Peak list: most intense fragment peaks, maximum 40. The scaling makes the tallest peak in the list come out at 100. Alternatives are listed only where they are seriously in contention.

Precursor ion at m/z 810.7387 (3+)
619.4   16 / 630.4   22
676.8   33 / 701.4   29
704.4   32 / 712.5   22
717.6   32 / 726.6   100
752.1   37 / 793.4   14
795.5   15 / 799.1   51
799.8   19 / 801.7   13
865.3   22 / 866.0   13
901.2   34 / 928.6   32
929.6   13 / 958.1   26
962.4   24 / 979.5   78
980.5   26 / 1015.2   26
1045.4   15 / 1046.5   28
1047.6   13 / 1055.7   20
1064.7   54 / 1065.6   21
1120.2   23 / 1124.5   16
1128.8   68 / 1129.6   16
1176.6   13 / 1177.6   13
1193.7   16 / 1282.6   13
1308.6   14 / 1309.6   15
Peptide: YRTYSGLSPVIDVYDANNVQR
Reliability: 99%
Lower-ranked matches: none
Calculated monoisotopic mass: 2429.1975 Da; Precursor mass error: -1.3 ppm; Bonds covered: 12 of 20; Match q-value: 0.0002; Measured neutral mass: 2429.194 Da
Assignments:
619.4   16 = b11 2+ / 630.4   22 = y5
676.8   33 = b12 2+ / 701.4   29 = y6
704.4   32 = none / 712.5   22 = none
717.6   32 = b13-H2O 2+ / 726.6   100 = b13 2+
752.1   37 = y13 2+ / 793.4   14 = none
795.5   15 = y14 2+ / 799.1   51 = b14-H2O 2+
799.8   19 = none / 801.7   13 = none
865.3   22 = b15 2+ / 866.0   13 = none
901.2   34 = b16 2+ / 928.6   32 = b8
929.6   13 = b8 M+1 / 958.1   26 = b17 2+
962.4   24 = y8-NH3 / 979.5   78 = y8
980.5   26 = y8 M+1 / 1015.2   26 = b18 2+
1045.4   15 = none / 1046.5   28 = none
1047.6   13 = none / 1055.7   20 = none
1064.7   54 = b19 2+ / 1065.6   21 = none
1120.2   23 = none / 1124.5   16 = b10
1128.8   68 = b20 2+ / 1129.6   16 = none
1176.6   13 = none / 1177.6   13 = none
1193.7   16 = y10 / 1282.6   13 = none
1308.6   14 = none / 1309.6   15 = none

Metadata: Sample conditions: run type: fraction series; organism: Methanosaeta and Candidatus Velamenicoccus archaeovorus (enrichment culture); material: cells; medium: methanogenic medium with limonene as carbon source; extract: 10 000 S pellet (10kS cells); fraction: gel slice 01. Enzyme used for proteolysis: trypsin. The fragmentation method was CID, and the measurements were made on LTQ Orbitrap Velos. Fragment masses are of low resolution, good to about 0.5 m/z.